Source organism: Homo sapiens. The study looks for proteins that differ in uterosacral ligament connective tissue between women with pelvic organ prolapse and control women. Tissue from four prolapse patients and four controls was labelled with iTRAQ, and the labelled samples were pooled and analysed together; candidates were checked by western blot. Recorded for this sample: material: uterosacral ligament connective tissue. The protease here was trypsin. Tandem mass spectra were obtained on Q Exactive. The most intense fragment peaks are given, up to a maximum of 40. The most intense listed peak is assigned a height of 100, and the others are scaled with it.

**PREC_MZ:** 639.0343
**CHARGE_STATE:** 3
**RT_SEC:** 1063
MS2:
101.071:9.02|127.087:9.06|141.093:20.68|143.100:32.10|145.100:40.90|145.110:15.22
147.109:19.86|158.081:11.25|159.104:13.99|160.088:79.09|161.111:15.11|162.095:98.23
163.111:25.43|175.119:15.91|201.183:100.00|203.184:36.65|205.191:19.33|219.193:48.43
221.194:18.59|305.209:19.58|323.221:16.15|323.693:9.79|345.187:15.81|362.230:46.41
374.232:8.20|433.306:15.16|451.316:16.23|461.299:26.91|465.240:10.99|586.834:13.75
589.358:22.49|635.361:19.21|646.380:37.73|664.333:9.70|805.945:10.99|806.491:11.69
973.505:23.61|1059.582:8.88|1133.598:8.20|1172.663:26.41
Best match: (itraq8)-GVQGPP(ox)GPAGK(itraq8)P(ox)GR
How sure: likely, 65%
Ion assignments: y1 (175.119), y3 (345.187), y9 (1172.663), y9 2+ (586.834), y10 2+ (635.361), b1 (362.230), b2 (461.299), b3 (589.358), b4 (646.380), a2 (433.306), Imm-Q (101.071), intact tag (305.209)